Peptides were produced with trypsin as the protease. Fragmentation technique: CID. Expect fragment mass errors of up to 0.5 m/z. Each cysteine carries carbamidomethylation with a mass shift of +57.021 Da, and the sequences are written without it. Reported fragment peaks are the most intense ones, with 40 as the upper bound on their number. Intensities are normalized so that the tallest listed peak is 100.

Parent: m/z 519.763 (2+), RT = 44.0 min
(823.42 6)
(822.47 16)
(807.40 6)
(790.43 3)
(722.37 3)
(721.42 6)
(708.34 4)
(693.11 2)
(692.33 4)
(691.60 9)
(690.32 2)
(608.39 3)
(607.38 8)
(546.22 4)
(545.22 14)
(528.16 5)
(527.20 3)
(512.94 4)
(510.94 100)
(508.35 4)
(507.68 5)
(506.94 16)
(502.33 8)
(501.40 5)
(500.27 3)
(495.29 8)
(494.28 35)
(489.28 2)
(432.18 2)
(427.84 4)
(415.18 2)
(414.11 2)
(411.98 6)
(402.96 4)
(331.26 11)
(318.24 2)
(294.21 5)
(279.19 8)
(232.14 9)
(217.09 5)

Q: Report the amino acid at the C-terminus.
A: Arginine, R.

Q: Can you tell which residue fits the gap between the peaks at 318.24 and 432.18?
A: A gap of 113.94 fits asparagine (N), residue mass 114.04.

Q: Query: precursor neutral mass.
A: 1037.511 Da, calculated as (m/z − 1.00728) × 2.

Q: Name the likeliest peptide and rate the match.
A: TDTNLYVGR (high, 99%)

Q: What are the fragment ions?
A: [(217.09, "b2+"), (232.14, "y2+"), (318.24, "b3+"), (331.26, "y3+"), (414.11, "b4-H2O+"), (432.18, "b4+"), (494.28, "y4+"), (495.29, "y4+ isotope"), (510.94, "p-H2O++"), (527.20, "b5-H2O+"), (528.16, "b5-NH3+"), (545.22, "b5+"), (546.22, "b5+ isotope"), (607.38, "y5+"), (608.39, "y5+ isotope"), (690.32, "b6-H2O+"), (708.34, "b6+"), (721.42, "y6+"), (722.37, "y6+ isotope"), (790.43, "b7-NH3+"), (807.40, "b7+"), (822.47, "y7+"), (823.42, "y7+ isotope")]